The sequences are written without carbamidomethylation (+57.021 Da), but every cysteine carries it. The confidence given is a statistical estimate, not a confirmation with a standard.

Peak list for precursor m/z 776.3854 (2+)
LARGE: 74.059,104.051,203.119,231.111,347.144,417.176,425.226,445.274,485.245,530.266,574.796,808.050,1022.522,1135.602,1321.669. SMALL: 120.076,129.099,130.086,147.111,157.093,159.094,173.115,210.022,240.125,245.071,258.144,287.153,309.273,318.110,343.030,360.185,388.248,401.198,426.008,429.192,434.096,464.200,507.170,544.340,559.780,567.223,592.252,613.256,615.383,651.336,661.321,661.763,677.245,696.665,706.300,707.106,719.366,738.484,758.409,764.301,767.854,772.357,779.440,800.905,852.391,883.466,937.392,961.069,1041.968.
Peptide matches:
1. MVDAIDEYAVGQLK: 90%
Monoisotopic mass: 1550.7650 Da | Precursor mass error: -5.7 ppm | Bonds covered: 8 of 13 | Measured neutral mass: 1550.756 Da
Annotated peaks: imm M = 104.051; y1-NH3 = 130.086; y1 = 147.111; a2 = 203.119; b2 = 231.111; y3 = 388.248; b4 = 417.176; y4 = 445.274; b5 = 530.266; y5 = 544.340; y10-NH3^2+ = 559.780; y6 = 615.383; y12^2+ = 661.321; b8 = 937.392; y9 = 1022.522; y10 = 1135.602; y12 = 1321.669

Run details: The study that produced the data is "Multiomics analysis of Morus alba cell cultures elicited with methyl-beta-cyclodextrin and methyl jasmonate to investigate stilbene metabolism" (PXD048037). Material from Morus alba was analysed. Recorded for this sample: material: suspension culture cells; extract: total protein, phenol extraction, tryptic digest. Protein cleavage by trypsin. Acquired on 6550 iFunnel Q-TOF LC/MS with CID.